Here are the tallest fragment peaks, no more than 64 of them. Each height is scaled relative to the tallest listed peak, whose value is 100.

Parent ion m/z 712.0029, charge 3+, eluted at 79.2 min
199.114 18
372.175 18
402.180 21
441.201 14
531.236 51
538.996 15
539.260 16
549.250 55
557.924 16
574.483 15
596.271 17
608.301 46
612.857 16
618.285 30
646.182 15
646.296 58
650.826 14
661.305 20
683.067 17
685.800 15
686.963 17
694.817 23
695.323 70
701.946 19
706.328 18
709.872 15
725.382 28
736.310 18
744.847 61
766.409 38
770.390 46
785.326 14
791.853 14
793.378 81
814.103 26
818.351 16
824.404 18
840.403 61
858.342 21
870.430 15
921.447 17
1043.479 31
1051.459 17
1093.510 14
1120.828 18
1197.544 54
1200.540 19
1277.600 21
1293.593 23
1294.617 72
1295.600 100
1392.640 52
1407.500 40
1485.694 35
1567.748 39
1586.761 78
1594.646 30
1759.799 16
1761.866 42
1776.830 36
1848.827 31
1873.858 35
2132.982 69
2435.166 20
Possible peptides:
* QSWFPPPPPGYNASSSTGTR | probable
Modifications: none | Precursor error: -2.2 ppm | Explained intensity: 37% | Cleavages seen: 8 of 19
Explained peaks:
- 608.30: y6
- 695.32: y7
- 1043.48: y10
- 1197.54: y12
- 1294.62: y13
- 744.85: y15++
- 793.38: y16++
- 402.18: b3
- 549.25: b4
- 646.30: b5
- 840.40: b7
- 1277.60: y13-NH3
- 1567.75: y16-H2O
- 531.24: b4-H2O
- 706.33: precursor-NH3+++

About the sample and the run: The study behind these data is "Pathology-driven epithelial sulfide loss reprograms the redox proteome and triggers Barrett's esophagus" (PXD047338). The origin of the sample is Homo sapiens. Conditions of this sample: material: esophageal biopsy. Digestion: trypsin. Source instrument: timsTOF Pro 2.